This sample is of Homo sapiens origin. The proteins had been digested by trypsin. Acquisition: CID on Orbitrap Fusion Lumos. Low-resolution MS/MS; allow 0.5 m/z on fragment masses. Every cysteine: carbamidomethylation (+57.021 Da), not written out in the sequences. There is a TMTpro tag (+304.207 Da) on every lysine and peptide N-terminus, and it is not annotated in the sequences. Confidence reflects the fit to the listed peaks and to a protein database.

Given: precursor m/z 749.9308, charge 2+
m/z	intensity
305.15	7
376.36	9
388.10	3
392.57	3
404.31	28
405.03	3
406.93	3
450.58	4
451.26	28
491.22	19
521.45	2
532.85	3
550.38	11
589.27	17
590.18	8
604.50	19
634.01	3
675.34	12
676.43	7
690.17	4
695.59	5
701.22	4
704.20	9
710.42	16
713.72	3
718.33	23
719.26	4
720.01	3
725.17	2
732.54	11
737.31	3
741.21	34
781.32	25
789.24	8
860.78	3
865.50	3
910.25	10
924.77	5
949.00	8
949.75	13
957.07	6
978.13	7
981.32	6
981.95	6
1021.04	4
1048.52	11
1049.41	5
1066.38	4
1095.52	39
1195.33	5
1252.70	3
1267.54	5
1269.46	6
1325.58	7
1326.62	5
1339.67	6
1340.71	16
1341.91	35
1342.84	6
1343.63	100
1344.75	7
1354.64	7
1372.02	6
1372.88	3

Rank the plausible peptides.
1. VNAEACVK	99%

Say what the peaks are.
ion	m/z
a1	376.36
b1	404.31
y1	451.26
y6^2	491.22
y2	550.38
b3	589.27
b3 M+1	590.18
b4-NH3	701.22
y3	710.42
b4	718.33
b4 M+1	719.26
precursor-H2O^2	741.21
y4	781.32
b5	789.24
y5	910.25
b7	1048.52
b7 M+1	1049.41
y7	1095.52